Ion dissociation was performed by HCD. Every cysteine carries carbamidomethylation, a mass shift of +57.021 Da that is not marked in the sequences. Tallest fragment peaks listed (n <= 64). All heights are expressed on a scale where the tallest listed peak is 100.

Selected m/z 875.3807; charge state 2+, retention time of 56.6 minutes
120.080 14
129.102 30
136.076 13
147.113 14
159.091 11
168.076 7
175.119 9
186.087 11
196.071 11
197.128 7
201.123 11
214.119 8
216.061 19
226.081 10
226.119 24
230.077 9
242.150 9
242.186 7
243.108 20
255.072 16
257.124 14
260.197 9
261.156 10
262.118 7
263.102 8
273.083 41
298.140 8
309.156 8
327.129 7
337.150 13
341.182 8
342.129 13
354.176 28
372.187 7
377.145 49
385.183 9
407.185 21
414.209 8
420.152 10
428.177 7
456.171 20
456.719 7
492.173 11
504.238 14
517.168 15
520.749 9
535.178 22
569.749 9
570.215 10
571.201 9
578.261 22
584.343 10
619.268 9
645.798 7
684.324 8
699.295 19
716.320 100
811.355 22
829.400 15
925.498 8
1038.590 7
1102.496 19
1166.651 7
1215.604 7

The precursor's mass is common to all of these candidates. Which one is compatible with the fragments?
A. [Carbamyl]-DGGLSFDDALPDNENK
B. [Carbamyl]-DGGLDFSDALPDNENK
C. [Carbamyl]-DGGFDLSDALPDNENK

[Carbamyl]-DGGFDLSDALPDNENK (C).

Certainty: near certain
Assigned peaks:
- 716.320: y(6)+
- 377.145: int GGFD
- 273.083: b(3)+
- 129.102: y(1)-H2O+
- 535.178: b(5)+
- 456.171: int PDNE
- 216.061: b(2)+
- 1102.496: y(10)+
- 699.295: y(6)-NH3+
- 255.072: b(3)-H2O+
- 517.168: b(5)-H2O+
- 829.400: y(7)+
- 120.080: imm F
- 147.113: y(1)+
- 504.238: y(4)+
- 261.156: y(2)+
- 420.152: b(4)+
- 570.215: int PDNEN
- 619.268: y(5)+
- 372.187: y(3)-H2O+
- 327.129: int PDN
- 262.118: int GGF